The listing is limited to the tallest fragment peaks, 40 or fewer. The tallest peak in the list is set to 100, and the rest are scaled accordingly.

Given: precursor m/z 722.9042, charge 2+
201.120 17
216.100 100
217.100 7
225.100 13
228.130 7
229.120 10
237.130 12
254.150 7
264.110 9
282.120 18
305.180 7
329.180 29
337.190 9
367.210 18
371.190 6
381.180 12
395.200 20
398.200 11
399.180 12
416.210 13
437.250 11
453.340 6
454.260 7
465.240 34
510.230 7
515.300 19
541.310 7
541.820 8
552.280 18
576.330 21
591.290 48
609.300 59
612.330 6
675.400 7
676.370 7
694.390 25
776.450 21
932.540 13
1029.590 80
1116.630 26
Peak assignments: b2 at 216.100, y11 at 1029.590, b3 at 329.180, y12 at 1116.630, y6 at 576.330, y8 at 776.450, y11(2+) at 515.300, b6-H2O at 552.280, y2-NH3 at 201.120, b4 at 416.210, y10 at 932.540, b4-NH3 at 399.180, b4-H2O at 398.200, y7 at 675.400, y3 at 305.180, internal PGV at 254.150
Leading candidate: TNLSPGVTVSALSAK
Estimated probability: 99%
Not ruled out: n/a
PTMs: none | Elemental formula: C62H109N17O22 | Monoisotopic mass: 1443.7933 Da | Mass error: +0.4 ppm | Explained intensity: 52% | Bond coverage: 8 of 14 | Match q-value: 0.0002 | Organism: Rattus norvegicus | Stretches of unproven order: T1-N2, G6-V7, S10-L12, S13-K15

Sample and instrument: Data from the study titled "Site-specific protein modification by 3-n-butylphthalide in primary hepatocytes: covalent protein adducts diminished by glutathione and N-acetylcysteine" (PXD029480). Taxonomy: Rattus norvegicus. The proteins underwent trypsin digestion. Mass spectrometer used: Q Exactive HF-X.